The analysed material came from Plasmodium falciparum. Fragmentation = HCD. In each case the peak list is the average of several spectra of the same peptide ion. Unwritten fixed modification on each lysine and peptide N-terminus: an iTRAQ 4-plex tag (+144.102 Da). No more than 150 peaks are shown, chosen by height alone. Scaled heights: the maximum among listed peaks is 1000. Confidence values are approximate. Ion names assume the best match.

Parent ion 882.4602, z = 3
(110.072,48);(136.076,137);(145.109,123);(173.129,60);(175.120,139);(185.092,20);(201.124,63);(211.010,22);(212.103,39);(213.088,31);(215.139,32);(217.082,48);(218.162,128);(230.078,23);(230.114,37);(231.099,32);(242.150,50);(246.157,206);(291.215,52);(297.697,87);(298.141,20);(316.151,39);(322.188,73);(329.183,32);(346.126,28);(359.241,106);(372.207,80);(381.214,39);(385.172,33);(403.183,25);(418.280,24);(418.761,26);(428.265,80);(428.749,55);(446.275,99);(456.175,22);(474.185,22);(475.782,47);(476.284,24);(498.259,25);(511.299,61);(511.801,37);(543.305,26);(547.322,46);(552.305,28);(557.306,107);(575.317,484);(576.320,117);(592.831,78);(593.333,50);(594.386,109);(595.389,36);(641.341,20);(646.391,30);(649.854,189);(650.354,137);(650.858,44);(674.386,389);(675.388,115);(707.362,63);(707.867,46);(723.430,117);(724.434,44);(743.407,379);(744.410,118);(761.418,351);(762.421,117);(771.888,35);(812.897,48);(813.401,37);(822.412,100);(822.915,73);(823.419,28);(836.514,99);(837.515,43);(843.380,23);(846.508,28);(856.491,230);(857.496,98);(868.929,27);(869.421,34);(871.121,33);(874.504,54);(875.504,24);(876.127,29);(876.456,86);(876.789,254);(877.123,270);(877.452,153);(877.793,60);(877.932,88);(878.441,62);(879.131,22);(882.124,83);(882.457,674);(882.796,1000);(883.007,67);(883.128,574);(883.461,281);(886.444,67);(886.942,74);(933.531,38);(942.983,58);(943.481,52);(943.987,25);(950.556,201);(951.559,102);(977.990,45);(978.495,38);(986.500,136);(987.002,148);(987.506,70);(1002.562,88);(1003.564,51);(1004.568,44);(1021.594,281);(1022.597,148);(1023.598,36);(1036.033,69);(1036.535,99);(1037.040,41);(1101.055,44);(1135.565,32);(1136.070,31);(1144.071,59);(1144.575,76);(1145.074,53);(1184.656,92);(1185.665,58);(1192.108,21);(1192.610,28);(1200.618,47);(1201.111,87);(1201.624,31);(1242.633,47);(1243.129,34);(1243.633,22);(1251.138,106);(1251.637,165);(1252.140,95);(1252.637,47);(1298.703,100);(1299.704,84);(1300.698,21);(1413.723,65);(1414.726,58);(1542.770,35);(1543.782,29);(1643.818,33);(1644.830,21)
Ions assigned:
175.120 → y1 +R
322.188 → y2 +F
594.386 → y3 +K
297.697 → y3++
723.430 → y4 +E
836.514 → y5 +L
418.761 → y5++
950.556 → y6 +N
475.782 → y6++
1021.594 → y7 +A
511.299 → y7++
1184.656 → y8 +Y
592.831 → y8++
1298.703 → y9 +N
649.854 → y9++
1413.723 → y10 +D
707.362 → y10++
1542.770 → y11 +E
771.888 → y11++
1643.818 → y12 +T
822.412 → y12++
886.444 → y13++ +Q
942.983 → y14++ +I
986.500 → y15++ +S
1036.033 → y16++ +V
1144.071 → y18++ +SE
1200.618 → y19++ +L
246.157 → b1 +T
359.241 → b2 +L
446.275 → b3 +S
575.317 → b4 +E
674.386 → b5 +V
761.418 → b6 +S
874.504 → b7 +I
1002.562 → b8 +Q
933.531 → y6-NH3
641.341 → y9-NH3++
877.932 → y13-NH3++
977.990 → y15-NH3++
1135.565 → y18-NH3++
1192.108 → y19-NH3++
428.265 → b3-H2O
557.306 → b4-H2O
743.407 → b6-H2O
856.491 → b7-H2O
218.162 → a1
418.280 → a3
547.322 → a4
646.391 → a5
846.508 → a7
876.456 → precursor-H2O+++
876.789 → precursor-NH3+++
882.457 → precursor+++
173.129 → LS-CO internal
201.124 → LS internal
212.103 → QT-H2O internal
213.088 → TE-H2O internal
217.082 → SE internal
230.078 → DN internal
230.114 → QT internal
231.099 → TE internal
242.150 → IQ internal
298.141 → SEV-H2O internal
316.151 → SEV internal
329.183 → SIQ internal
346.126 → TED internal
403.183 → SEVS internal
474.185 → QTED internal
136.076 → imm Y
145.109 → whole tag
476.284 → y6++ isotope
511.801 → y7++ isotope
576.320 → b4 isotope
593.333 → y8++ isotope
595.389 → y3 isotope
650.354 → y9++ isotope
650.858 → y9++ 2nd isotope
675.388 → b5 isotope
707.867 → y10++ isotope
724.434 → y4 isotope
744.410 → b6-H2O isotope
762.421 → b6 isotope
822.915 → y12++ isotope
823.419 → y12++ 2nd isotope
837.515 → y5 isotope
857.496 → b7-H2O isotope
875.504 → b7 isotope
877.123 → precursor-NH3+++ isotope
877.452 → precursor-NH3+++ 2nd isotope
877.793 → precursor-NH3+++ 3rd isotope
878.441 → y13-NH3++ isotope
882.796 → precursor+++ isotope
883.128 → precursor+++ 2nd isotope
883.461 → precursor+++ 3rd isotope
886.942 → y13++ isotope
943.481 → y14++ isotope
943.987 → y14++ 2nd isotope
951.559 → y6 isotope
978.495 → y15-NH3++ isotope
987.002 → y15++ isotope
987.506 → y15++ 2nd isotope
1003.564 → b8 isotope
1004.568 → b8 2nd isotope
1022.597 → y7 isotope
1023.598 → y7 2nd isotope
1036.535 → y16++ isotope
1037.040 → y16++ 2nd isotope
1136.070 → y18-NH3++ isotope
1144.575 → y18++ isotope
1145.074 → y18++ 2nd isotope
1185.665 → y8 isotope
1192.610 → y19-NH3++ isotope
1201.111 → y19++ isotope
1201.624 → y19++ 2nd isotope
1299.704 → y9 isotope
1300.698 → y9 2nd isotope
1414.726 → y10 isotope
1543.782 → y11 isotope
1644.830 → y12 isotope
Match: TLSEVSIQTEDNYANLEKFR, high, 99%
Modified residues: only the fixed ones
Formula: C110[13C]6H185N29[15N]2O39
Monoisotopic mass: 2644.3588 Da
Explained intensity: 90%
Protein: Merozoite surface protein 1 (MSP1, Q8I0U8)
Position in protein: 1154-1173
Protein's organism: Plasmodium falciparum